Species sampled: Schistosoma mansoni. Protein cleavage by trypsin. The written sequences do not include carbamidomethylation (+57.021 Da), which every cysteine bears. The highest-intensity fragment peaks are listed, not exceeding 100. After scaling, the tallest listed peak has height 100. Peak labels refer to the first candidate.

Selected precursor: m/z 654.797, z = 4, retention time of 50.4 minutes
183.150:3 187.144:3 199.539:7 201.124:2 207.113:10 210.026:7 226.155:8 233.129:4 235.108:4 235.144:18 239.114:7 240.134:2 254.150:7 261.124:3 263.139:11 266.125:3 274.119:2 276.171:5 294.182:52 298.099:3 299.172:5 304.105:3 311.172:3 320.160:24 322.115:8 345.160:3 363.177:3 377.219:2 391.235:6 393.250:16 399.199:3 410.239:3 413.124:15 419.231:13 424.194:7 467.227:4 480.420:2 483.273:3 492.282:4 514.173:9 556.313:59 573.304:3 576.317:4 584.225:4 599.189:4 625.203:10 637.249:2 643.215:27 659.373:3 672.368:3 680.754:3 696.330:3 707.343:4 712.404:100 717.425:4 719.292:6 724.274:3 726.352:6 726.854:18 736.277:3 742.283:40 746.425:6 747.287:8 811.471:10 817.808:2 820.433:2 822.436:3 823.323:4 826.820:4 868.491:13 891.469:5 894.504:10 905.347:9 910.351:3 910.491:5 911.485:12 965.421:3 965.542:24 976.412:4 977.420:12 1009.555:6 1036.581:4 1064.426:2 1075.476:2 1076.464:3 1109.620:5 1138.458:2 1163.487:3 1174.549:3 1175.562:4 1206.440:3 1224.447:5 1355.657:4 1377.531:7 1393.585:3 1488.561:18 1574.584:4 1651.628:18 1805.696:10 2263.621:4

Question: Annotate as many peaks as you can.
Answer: internal YP-CO (233.13), internal VY-CO (235.14), internal HT (239.11), internal PGV (254.15), internal YP (261.12), internal VY (263.14), internal HQ (266.13), y2-H2O (276.17), y2 (294.18), internal CH (298.10), internal PGVG (311.17), internal GVY (320.16), b5++ (322.12), y3 (393.25), internal PGVGV (410.24), b3 (413.12), internal VGVY (419.23), internal GTHQ (424.19), internal HTEV (467.23), y9++ (483.27), b4 (514.17), y4 (556.31), internal PGVGVY (573.30), b5-H2O (625.20), b5 (643.22), b11++ (680.75), y6 (712.40), b6-H2O (724.27), b12-NH3++ (736.28), b6 (742.28), y7 (811.47), b13-NH3++ (817.81), y8 (868.49), b7 (905.35), y9 (965.54), b12 (1488.56), b13 (1651.63), b15 (1805.70)

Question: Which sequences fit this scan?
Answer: DCHTEVYCGTHQYPGVGVYVFK
Estimated confidence: very strong, 99%
Other contenders: none in contention